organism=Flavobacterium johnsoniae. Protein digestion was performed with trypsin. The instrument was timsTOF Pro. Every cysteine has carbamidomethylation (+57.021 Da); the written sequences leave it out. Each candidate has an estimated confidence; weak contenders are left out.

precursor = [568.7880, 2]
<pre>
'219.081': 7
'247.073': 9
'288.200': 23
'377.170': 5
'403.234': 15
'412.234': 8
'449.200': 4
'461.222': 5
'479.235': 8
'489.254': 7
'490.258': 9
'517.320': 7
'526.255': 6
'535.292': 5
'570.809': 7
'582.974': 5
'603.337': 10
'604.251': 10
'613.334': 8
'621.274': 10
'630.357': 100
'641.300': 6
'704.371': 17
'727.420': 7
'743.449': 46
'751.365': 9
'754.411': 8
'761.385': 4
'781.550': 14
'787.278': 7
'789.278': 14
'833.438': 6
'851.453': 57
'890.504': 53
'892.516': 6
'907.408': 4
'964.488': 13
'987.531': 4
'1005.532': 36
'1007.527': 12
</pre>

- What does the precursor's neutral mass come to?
  Multiplying (m/z − 1.00728) by 2 gives a neutral mass of 1135.561 Da.

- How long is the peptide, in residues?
  Peptide length = 9 residues.

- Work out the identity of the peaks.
  219.08 a2 | 247.07 b2 | 288.20 y2 | 403.23 y3 | 604.25 b5-NH3 | 613.33 y5-NH3 | 621.27 b5 | 630.36 y5 | 743.45 y6 | 890.50 y7 | 987.53 y8-H2O | 1005.53 y8

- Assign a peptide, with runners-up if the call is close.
  MDFINIDLR
Posterior probability: 0.99

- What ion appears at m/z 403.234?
  m/z 403.234, ion y3, the last 3 residues (DLR), charge 1+.